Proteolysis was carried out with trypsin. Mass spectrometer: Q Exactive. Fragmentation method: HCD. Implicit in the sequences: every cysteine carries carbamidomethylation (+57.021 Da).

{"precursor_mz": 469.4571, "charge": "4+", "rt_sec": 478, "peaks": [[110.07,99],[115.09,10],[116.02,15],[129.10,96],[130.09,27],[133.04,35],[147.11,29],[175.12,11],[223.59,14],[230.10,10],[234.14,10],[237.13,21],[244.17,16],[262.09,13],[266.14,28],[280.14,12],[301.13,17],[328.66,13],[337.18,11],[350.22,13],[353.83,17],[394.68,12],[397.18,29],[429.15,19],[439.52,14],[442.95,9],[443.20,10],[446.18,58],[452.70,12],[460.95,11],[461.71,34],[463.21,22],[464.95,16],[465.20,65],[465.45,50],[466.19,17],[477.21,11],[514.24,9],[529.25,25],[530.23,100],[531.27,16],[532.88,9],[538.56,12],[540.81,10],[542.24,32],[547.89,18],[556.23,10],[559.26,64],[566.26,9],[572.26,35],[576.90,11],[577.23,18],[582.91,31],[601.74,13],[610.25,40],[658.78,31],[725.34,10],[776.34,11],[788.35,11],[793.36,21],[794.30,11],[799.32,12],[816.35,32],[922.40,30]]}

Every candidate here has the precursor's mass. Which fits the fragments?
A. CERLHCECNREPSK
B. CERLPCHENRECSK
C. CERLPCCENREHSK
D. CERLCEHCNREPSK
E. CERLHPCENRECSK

B, peptide CERLPCHENRECSK.

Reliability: near certain, 99%
Peak identities: 530.23 -> y(8)^2+, 110.07 -> imm(H), 129.10 -> y(1)-H2O, 465.20 -> precursor-NH3^4+, 559.26 -> b(4), 446.18 -> b(3), 465.45 -> precursor-NH3^4+ M+1, 610.25 -> y(9)^2+, 572.26 -> y(13)^3+, 133.04 -> a(1), 461.71 -> y(7)^2+, 816.35 -> b(6), 542.24 -> b(4)-NH3, 658.78 -> y(10)^2+, 922.40 -> y(7), 147.11 -> y(1), 397.18 -> y(6)^2+, 130.09 -> y(1)-NH3, 529.25 -> y(12)^3+, 793.36 -> y(6), 429.15 -> b(3)-NH3, 577.23 -> b(13)^3+ M+1, 547.89 -> b(12)^3+, 353.83 -> y(8)^3+, 464.95 -> precursor-H2O^4+, 439.52 -> y(10)^3+, 223.59 -> b(3)^2+, 328.66 -> b(5)^2+, 262.09 -> a(2), 601.74 -> y(9)-NH3^2+, 280.14 -> b(4)^2+, 799.32 -> b(6)-NH3, 452.70 -> y(7)-H2O^2+, 788.35 -> a(6), 776.34 -> y(6)-NH3, 576.90 -> b(13)^3+, 477.21 -> b(7)^2+, 234.14 -> y(2)